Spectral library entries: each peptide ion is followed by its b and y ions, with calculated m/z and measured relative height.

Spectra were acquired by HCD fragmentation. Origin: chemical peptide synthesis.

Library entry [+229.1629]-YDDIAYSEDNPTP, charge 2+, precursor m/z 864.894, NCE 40
    116.071 / 140 y1
    217.118 / 60 y2
    314.171 / 40 y3
    393.234 / 80 b1
    508.260 / 190 b2
    623.287 / 1000 b3
    736.371 / 430 b4
    807.409 / 710 b5
    970.472 / 190 b6
    1057.504 / 50 b7
    1186.547 / 20 b8
    1301.573 / 80 b9
    1415.616 / 40 b10

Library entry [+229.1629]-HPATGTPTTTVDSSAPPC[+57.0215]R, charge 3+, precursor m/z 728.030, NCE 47
    175.119 / 140 y1
    232.645 / 20 b2^2
    265.131 / 40 y4^2
    268.163 / 100 b3^2
    318.687 / 30 b4^2
    335.150 / 20 y2
    347.198 / 50 b5^2
    367.229 / 1000 b1
    397.722 / 20 b6^2
    432.202 / 110 y3
    446.248 / 20 b7^2
    464.282 / 40 b2
    529.255 / 360 y4
    535.319 / 150 b3
    600.292 / 90 y5
    636.367 / 70 b4
    687.324 / 70 y6
    693.388 / 120 b5
    774.356 / 260 y7
    794.436 / 180 b6
    889.383 / 120 y8
    988.452 / 40 y9
    1089.499 / 30 y10
    1190.547 / 20 y11

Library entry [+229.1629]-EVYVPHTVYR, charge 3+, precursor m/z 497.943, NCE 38
    175.119 / 170 y1
    338.182 / 250 y2
    359.213 / 280 b1
    386.709 / 90 y6^2
    437.251 / 130 y3
    458.281 / 870 b2
    477.766 / 20 b6^2
    528.290 / 10 b7^2
    538.298 / 530 y4
    621.345 / 1000 b3
    675.357 / 240 y5
    720.413 / 350 b4
    772.410 / 340 y6
    871.478 / 10 y7

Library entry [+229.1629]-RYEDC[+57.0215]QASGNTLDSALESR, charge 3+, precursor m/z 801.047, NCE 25
    175.119 / 90 y1
    193.639 / 20 b1^2
    262.151 / 530 y2
    275.171 / 10 b2^2
    339.692 / 90 b3^2
    391.194 / 60 y3
    397.206 / 1000 b4^2
    477.221 / 60 b5^2
    496.256 / 20 y9^2
    504.278 / 70 y4
    541.250 / 330 b6^2
    575.315 / 90 y5
    576.769 / 520 b7^2
    620.285 / 370 b8^2
    625.305 / 30 y12^2
    648.796 / 200 b9^2
    660.823 / 20 y13^2
    662.347 / 580 y6
    678.377 / 20 b3
    705.817 / 400 b10^2
    756.341 / 460 b11^2
    777.374 / 500 y7
    793.404 / 90 b4
    812.883 / 280 b12^2
    862.381 / 20 y16^2
    870.396 / 890 b13^2
    890.458 / 310 y8
    913.912 / 110 b14^2
    949.431 / 180 b15^2
    991.505 / 210 y9
    1005.973 / 110 b16^2
    1070.494 / 520 b17^2
    1081.493 / 50 b6
    1105.548 / 90 y10
    1114.010 / 80 b18^2
    1152.531 / 90 b7
    1162.570 / 180 y11
    1239.562 / 40 b8
    1249.602 / 260 y12
    1320.639 / 110 y13
    1608.728 / 160 y15

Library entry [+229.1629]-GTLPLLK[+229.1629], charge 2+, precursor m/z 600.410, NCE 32
    287.192 / 80 b1
    350.252 / 20 y4^2
    376.276 / 290 y1
    388.239 / 300 b2
    489.360 / 160 y2
    501.323 / 670 b3
    598.376 / 20 b4
    602.444 / 60 y3
    699.497 / 1000 y4
    711.460 / 180 b5
    812.581 / 140 y5
    824.544 / 190 b6
    913.628 / 80 y6

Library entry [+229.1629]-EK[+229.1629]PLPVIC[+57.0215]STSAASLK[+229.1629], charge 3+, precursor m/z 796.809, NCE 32
    358.739 / 80 b2^2
    376.276 / 360 y1
    407.265 / 40 b3^2
    463.807 / 530 b4^2
    489.360 / 200 y2
    512.334 / 140 b5^2
    561.868 / 1000 b6^2
    576.392 / 510 y3
    618.410 / 690 b7^2
    647.429 / 530 y4
    698.425 / 400 b8^2
    716.471 / 110 b2
    718.466 / 360 y5
    731.910 / 30 y12^2
    741.941 / 210 b9^2
    788.453 / 20 y13^2
    792.465 / 170 b10^2
    805.498 / 400 y6
    813.523 / 20 b3
    835.981 / 170 b11^2
    836.979 / 30 y14^2
    871.500 / 130 b12^2
    906.546 / 210 y7
    907.018 / 130 b13^2
    926.608 / 210 b4
    950.534 / 50 b14^2
    993.578 / 260 y8
    1015.608 / 20 y15^2
    1122.729 / 130 b6
    1153.608 / 280 y9
    1235.813 / 110 b7
    1266.693 / 110 y10
    1365.761 / 20 y11
    1395.843 / 20 b8
    1462.814 / 50 y12
    1482.875 / 10 b9
    1672.951 / 10 y14

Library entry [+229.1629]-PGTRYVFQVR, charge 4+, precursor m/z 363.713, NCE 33
    175.119 / 110 y1
    274.187 / 30 y2
    402.246 / 70 y3
    402.732 / 20 b5^2
    452.266 / 1000 b6^2
    525.800 / 20 b7^2
    549.314 / 100 y4
    563.312 / 10 y9^2
    648.383 / 30 y5

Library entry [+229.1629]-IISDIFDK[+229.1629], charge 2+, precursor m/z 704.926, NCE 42
    343.254 / 890 b1
    376.276 / 1000 y1
    456.338 / 320 b2
    491.303 / 210 y2
    543.370 / 110 b3
    638.371 / 260 y3
    658.397 / 840 b4
    751.455 / 220 y4
    771.481 / 150 b5
    866.482 / 80 y5
    918.550 / 50 b6
    953.514 / 160 y6
    1033.577 / 130 b7
    1066.598 / 140 y7

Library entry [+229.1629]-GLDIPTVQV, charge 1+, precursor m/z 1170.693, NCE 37
    246.145 / 10 y2
    287.192 / 50 b1
    400.276 / 60 b2
    515.303 / 1000 b3
    543.314 / 20 y5
    628.387 / 150 b4
    725.440 / 30 b5
    826.487 / 40 b6
    925.556 / 10 b7

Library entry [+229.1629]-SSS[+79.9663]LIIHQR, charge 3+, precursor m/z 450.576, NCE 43
    175.119 / 750 y1
    220.622 / 500 y3^2
    277.164 / 50 y4^2
    303.178 / 540 y2
    317.202 / 380 b1
    404.234 / 140 b2
    440.236 / 1000 y3
    553.320 / 710 y4
    666.405 / 100 y5

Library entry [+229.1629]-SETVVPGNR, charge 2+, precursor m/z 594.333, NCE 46
    175.119 / 1000 y1
    317.202 / 170 b1
    443.236 / 580 y4
    446.245 / 340 b2
    542.305 / 90 y5
    547.292 / 880 b3
    641.373 / 60 y6
    646.361 / 660 b4
    742.421 / 140 y7
    745.429 / 200 b5

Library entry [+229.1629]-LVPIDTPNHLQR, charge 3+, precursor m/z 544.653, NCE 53
    175.119 / 160 y1
    277.164 / 20 y4^2
    303.178 / 90 y2
    343.254 / 1000 b1
    416.262 / 110 y3
    442.323 / 840 b2
    539.375 / 20 b3
    553.320 / 60 y4
    652.460 / 20 b4
    667.363 / 40 y5
    764.416 / 30 y6
    767.486 / 30 b5